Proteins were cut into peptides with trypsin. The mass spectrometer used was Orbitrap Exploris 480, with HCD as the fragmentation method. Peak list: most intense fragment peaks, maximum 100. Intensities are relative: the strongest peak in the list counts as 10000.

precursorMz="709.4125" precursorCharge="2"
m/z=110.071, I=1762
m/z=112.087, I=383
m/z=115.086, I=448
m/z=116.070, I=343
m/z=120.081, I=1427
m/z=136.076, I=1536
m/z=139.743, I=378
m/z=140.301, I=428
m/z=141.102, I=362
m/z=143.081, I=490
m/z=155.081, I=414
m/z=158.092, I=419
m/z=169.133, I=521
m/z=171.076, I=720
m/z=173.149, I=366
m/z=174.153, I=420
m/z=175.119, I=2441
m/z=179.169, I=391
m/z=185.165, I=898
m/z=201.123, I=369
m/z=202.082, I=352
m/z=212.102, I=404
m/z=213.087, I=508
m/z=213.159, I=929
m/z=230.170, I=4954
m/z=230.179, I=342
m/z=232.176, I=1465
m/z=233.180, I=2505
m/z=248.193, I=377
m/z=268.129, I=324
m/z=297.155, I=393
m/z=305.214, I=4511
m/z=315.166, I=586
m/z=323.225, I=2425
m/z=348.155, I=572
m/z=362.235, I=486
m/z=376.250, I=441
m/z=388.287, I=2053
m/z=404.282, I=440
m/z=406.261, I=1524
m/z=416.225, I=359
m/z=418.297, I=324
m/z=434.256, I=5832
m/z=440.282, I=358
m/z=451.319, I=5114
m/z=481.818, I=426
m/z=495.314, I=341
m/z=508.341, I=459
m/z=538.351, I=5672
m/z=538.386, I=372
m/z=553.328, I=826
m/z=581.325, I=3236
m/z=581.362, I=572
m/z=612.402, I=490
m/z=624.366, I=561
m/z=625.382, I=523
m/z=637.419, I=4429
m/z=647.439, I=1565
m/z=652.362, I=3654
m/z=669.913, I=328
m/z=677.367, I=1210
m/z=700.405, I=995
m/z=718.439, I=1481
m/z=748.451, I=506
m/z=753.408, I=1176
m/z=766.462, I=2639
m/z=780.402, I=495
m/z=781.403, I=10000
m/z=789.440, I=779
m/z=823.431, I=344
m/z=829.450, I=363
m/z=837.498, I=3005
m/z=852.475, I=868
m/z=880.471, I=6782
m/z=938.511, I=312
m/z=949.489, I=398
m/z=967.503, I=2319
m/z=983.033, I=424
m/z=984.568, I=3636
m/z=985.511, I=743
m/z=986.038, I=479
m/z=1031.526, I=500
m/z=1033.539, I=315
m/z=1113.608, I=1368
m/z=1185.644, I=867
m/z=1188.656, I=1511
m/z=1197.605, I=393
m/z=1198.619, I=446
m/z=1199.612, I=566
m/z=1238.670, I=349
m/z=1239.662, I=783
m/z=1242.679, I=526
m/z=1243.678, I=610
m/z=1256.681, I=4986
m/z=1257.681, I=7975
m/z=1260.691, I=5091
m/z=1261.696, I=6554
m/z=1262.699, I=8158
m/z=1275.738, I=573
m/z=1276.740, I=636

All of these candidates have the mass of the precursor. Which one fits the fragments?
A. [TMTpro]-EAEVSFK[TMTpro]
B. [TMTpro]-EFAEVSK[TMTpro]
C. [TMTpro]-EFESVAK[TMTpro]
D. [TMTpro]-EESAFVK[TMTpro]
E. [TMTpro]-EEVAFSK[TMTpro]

Best fit: B
The number of matched b and y ions is 4 for A, 12 for B, 6 for C, 4 for D and 6 for E.

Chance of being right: 0.99
Ions assigned:
immonium F	120.081
intact tag	305.214
int FAE	348.155
a1	406.261
b1	434.256
y1	451.319
y2	538.351
a2	553.328
b2	581.325
a3	624.366
y3	637.419
b3	652.362
precursor-H2O²⁺	700.405
y4-H2O	748.451
a4	753.408
y4	766.462
b4	781.403
y5	837.498
a5	852.475
b5	880.471
b6-H2O	949.489
b6	967.503
y6	984.568